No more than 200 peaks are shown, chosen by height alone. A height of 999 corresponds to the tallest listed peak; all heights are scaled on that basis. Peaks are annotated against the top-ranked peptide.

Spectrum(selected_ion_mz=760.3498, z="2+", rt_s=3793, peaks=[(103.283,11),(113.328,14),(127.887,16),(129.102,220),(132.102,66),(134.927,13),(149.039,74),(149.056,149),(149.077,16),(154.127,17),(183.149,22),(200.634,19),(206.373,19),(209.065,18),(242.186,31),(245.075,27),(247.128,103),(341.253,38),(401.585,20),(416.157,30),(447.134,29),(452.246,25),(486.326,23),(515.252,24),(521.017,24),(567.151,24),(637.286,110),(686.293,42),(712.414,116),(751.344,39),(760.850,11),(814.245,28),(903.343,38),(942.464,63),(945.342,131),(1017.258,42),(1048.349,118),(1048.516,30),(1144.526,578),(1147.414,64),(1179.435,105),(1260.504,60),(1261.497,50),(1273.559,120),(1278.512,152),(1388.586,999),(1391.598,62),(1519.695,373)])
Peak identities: y1+ +L (132.102) | y2+ +D (247.128) | y8+ (945.342) | y10+ +SF (1179.435) | y11+ +V (1278.512) | y12+ +L (1391.598) | b2+ +KL (242.186) | b3+ +V (341.253) | b6+ +SFH (712.414) | b8+ +DD (942.464) | b9++ +S (515.252) | b10+ +D (1144.526) | b11+ +E (1273.559) | b11++ (637.286) | b12+ +D (1388.586) | y11-H2O+ (1260.504) | b12-NH3++ (686.293) | precursor-H2O++ (751.344) | precursor+ (1519.695) | internal-DE (245.075) | internal-DSDE (447.134) | y11-H2O+ iso1 (1261.497)
What it could be: {"KLVSFHDDSDEDL": 0.99}
PTMs: none
Elemental formula: C65H98N16O26
Monoisotopic mass: 1518.6838 Da
Share of listed intensity explained: 75%
Measured neutral mass: 1518.685 Da

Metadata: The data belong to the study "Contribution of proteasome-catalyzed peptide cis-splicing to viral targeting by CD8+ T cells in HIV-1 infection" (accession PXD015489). Sample species: Homo sapiens. Recorded for this sample: strain: CD4.221 HLA-C*03:03 transfectant; material: B cell line cells; treatment: HIV-1 NL4-3 infection; extract: HLA class I-bound peptides (W6/32 immunoprecipitation). These peptides were analyzed without prior protease digestion. Measured on Orbitrap Fusion Lumos.